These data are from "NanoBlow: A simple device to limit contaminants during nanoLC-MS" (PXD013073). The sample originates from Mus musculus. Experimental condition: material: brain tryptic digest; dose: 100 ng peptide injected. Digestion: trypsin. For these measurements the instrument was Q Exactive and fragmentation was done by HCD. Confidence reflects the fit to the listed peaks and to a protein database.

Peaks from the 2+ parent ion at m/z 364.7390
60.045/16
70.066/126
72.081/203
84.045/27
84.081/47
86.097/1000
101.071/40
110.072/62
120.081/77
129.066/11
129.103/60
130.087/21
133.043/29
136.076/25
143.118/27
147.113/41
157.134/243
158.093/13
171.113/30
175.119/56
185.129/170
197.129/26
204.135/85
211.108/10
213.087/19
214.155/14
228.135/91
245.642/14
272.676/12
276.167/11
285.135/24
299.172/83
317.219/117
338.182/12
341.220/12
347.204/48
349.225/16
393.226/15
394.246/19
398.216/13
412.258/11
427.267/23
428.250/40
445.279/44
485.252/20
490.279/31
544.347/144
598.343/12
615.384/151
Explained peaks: 72.081 Imm-V | 84.045 Imm-Q-NH3 | 84.081 Imm-K-NH3 | 86.097 Imm-L/I | 101.071 Imm-Q | 129.103 y1-H2O | 130.087 y1-NH3 | 143.118 int(AV-CO) | 147.113 y1 | 157.134 a2 | 171.113 int(AV) | 185.129 b2 | 204.135 y2 | 228.135 int(VQ) | 272.676 y5^2+ | 299.172 int(AVQ) | 317.219 y3 | 341.220 int(VQI) | 394.246 b4-H2O | 412.258 b4 | 427.267 y4-H2O | 428.250 y4-NH3 | 445.279 y4 | 544.347 y5 | 615.384 y6
Matches: {"LAVQIGK": 0.99}
PTMs: none | Formula: C33H61N9O9 | Calculated monoisotopic mass: 727.4592 Da | Error: +5.8 ppm | Matched intensity: 80% | Cleavages seen: 6 of 6 | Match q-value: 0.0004